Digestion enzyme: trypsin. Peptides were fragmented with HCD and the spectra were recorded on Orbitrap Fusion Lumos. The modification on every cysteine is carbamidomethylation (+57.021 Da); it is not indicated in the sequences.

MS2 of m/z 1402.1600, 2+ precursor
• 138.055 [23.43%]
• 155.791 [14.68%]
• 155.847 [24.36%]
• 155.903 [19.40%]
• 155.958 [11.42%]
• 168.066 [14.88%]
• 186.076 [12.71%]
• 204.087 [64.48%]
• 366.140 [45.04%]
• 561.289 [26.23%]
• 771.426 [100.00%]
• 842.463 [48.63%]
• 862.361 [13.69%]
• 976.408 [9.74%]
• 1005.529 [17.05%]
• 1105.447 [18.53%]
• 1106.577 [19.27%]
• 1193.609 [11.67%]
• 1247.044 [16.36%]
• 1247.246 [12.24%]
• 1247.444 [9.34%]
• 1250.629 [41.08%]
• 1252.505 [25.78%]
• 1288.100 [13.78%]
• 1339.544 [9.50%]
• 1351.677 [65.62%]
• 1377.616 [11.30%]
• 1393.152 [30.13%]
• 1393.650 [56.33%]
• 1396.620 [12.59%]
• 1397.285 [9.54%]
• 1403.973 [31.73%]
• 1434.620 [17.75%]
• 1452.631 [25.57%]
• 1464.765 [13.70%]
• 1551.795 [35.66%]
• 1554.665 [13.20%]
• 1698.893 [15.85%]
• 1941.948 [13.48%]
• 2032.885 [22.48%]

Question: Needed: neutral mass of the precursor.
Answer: The m/z less the proton mass (1.00728), all multiplied by 2, is 2802.305 Da.

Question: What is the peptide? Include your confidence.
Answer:
1. VEGDTCSLNEFSITGSTYAPIGEVQ(+0.98)K [probable, 95%]

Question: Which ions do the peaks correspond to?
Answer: 561.289 y5, 771.426 y7, 842.463 y8, 862.361 b8, 976.408 b9, 1005.529 y9, 1105.447 b10, 1106.577 y10, 1193.609 y11, 1250.629 y12, 1288.100 y24++, 1339.544 b12, 1351.677 y13, 1393.152 precursor-H2O++, 1393.650 precursor-NH3++, 1434.620 b13-H2O, 1452.631 b13, 1464.765 y14, 1551.795 y15, 1941.948 y18, 2032.885 b19

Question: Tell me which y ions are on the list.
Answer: y5, y7, y8, y9, y10, y11, y12, y13, y14, y15, y18 and y24.

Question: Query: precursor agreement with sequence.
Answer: Expected m/z 1402.1526; deviation +5.3 ppm.

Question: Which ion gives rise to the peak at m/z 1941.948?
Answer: m/z 1941.948: y18, the last 18 residues (NEFSITGSTYAPIGEVQK), charge 1+.